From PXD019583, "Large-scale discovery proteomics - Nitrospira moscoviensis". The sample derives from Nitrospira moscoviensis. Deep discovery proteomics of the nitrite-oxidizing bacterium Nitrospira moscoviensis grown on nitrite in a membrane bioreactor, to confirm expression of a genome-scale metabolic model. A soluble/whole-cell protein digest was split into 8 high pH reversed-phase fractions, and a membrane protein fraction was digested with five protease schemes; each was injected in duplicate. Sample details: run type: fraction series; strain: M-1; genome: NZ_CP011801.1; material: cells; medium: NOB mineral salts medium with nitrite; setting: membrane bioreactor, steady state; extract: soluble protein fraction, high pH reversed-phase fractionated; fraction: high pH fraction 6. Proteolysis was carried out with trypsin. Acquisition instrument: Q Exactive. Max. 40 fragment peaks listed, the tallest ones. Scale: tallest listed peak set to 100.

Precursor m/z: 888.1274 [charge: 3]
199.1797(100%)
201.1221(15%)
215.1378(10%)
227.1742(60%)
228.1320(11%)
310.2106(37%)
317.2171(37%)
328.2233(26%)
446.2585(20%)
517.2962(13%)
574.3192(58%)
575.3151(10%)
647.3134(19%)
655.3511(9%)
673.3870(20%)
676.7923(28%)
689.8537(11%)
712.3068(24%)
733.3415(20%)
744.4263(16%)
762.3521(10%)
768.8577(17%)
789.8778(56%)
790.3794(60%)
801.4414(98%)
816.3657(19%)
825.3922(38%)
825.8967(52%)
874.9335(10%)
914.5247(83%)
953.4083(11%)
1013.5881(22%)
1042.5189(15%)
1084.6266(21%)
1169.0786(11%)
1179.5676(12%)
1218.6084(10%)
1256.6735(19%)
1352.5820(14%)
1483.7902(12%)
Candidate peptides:
#1 ILTVEDHYAHGGLGDAVLGAVGAEGIK	99%
Modified residues: none; Chemical formula: C118H188N32O38; Theoretical neutral mass: 2661.3762 Da; Error: -6.0 ppm; Explained intensity: 84%; Bonds covered: 16 of 26; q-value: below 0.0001; Source protein: Transketolase (Tktl, A0A0K2GG43); Organism: Nitrospira moscoviensis; Measured neutral mass: 2661.360 Da; Residues the ladder does not order: V4-A9, G14-D15, G25-K27
Interpreted peaks: {"199.1797": "a2", "201.1221": "internal-TV", "215.1378": "internal-LT", "227.1742": "b2", "228.1320": "internal-GGL", "310.2106": "b3-18", "317.2171": "y3", "328.2233": "b3", "446.2585": "y4", "517.2962": "y5", "574.3192": "y6", "647.3134": "b12^2", "673.3870": "y7", "744.4263": "y8", "789.8778": "b15^2", "790.3794": "b15^2+i", "801.4414": "y9", "825.3922": "b16^2", "825.8967": "b16^2+i", "874.9335": "b17^2", "914.5247": "y10", "1013.5881": "y11", "1042.5189": "b9", "1084.6266": "y12", "1179.5676": "b10", "1218.6084": "y25^2", "1256.6735": "y14", "1483.7902": "y17"}